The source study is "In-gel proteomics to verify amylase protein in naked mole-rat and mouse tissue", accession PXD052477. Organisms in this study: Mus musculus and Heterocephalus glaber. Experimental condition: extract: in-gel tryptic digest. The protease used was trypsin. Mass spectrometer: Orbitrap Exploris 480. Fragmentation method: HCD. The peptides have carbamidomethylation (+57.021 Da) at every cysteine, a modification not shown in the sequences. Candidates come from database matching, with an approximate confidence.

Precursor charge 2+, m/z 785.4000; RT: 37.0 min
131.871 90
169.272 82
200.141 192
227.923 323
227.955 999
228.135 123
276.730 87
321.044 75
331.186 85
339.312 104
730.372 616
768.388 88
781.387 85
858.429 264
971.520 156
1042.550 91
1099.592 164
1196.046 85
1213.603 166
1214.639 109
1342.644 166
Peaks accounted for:
| m/z | ion |
|---|---|
| 200.141 | a2 |
| 228.135 | b2 |
| 730.372 | y6 |
| 858.429 | y7 |
| 971.520 | y8 |
| 1042.550 | y9 |
| 1099.592 | y10 |
| 1213.603 | y11 |
| 1342.644 | y12 |
Possible sequences:
* NLENGALQPSELER 99%
Mods: none | Formula: C65H108N20O25 | Precursor mass error: +3.8 ppm | Share of listed intensity explained: 47% | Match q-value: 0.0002 | Order not fixed by the main ion series: N1-L2, P9-R14